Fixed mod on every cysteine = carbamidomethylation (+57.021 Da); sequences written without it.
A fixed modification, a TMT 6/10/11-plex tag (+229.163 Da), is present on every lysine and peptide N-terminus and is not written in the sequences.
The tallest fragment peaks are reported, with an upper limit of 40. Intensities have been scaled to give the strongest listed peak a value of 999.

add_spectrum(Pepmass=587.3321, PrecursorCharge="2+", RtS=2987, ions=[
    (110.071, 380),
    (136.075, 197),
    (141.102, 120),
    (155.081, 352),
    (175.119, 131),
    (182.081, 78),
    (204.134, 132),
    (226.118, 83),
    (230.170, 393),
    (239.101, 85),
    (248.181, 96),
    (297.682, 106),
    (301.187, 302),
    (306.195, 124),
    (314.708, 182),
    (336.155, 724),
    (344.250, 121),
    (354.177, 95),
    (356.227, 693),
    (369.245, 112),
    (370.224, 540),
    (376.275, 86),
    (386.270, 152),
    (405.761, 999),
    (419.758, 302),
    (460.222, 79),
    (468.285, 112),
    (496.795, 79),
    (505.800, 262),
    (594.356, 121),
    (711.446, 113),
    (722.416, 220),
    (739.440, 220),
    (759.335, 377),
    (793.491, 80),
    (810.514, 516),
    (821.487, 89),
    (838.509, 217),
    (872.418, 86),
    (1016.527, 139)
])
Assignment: RPQQVPGY
ID confidence: almost certain
Runners-up: nothing close
Modifications: only the fixed ones | Monoisotopic mass: 1172.6505 Da | Precursor error: -0.7 ppm | Bonds covered: 5 of 7 | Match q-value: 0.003 | Protein match: Complement factor B (CFB, P81187) | Organism: Bos taurus | Termini: one end was not made by the enzyme | Order not fixed by the main ion series: P2-Q4
What each peak is:
immonium Y: 136.075
y1: 182.081
whole tag: 230.170
y2: 239.101
y3: 336.155
internal PQQ: 354.177
b4++: 370.224
b1: 386.270
b5++: 419.758
b6++: 468.285
b7++: 496.795
b3-NH3: 594.356
a4: 711.446
b4-NH3: 722.416
b4: 739.440
a5: 810.514
b5-NH3: 821.487
b5: 838.509

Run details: Sample from Bos taurus. Conditions of this sample: material: serum; time: 12-24 h after calving; mixed groups: retained placenta and physiologic puerperium samples plus pooled internal standard. Protease for the digest: trypsin. Measured on Q Exactive.